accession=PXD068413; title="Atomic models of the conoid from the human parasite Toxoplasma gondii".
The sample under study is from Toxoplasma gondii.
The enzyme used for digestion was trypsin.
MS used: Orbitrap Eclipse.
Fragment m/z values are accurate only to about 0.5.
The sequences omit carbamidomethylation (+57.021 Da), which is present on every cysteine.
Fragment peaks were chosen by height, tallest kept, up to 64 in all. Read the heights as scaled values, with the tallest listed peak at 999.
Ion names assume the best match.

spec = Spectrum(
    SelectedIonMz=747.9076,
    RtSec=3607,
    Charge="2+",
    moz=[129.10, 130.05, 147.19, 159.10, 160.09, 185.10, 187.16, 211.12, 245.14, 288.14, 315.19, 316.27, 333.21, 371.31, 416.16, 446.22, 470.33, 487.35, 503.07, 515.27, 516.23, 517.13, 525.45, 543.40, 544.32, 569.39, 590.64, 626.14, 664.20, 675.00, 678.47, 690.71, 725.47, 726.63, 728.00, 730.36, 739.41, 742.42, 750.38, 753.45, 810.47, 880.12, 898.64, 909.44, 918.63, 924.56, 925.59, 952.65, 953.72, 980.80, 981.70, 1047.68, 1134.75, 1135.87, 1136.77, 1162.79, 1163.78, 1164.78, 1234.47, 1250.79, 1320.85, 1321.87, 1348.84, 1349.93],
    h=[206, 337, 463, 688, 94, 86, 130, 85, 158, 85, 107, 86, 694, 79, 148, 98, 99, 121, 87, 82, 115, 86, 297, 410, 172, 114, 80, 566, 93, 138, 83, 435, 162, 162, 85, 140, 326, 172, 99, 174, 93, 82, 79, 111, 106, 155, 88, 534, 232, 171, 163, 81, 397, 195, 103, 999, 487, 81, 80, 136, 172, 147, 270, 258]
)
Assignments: y1 +K (147.19); y2 +W (333.21); y3 +L (446.22); y4 +P (543.40); y6 +PL (753.45); y7 +R (909.44); y8 +A (980.80); y11 +NGV (1250.79); y11++ (626.14); y12++ +E (690.71); b2 +DE (245.14); b4 +NG (416.16); b5 +V (515.27); b7 +AR (742.42); b9 +PL (952.65); b11 +PL (1162.79); b12 +W (1348.84); y1-H2O (129.10); y2-H2O (315.19); b7-NH3 (725.47); a5 (487.35); y4-H2O or b10++ (525.45); imm(W) (159.10); y4 isotope (544.32); b9 isotope (953.72); b11 isotope (1163.78); b12 isotope (1349.93)
Best candidate: DENGVARPLPLWK
Match probability: 99%
Alternatives: n/a
Molecular formula: C68H107N19O19 | Matched intensity: 64% | Organism: Toxoplasma gondii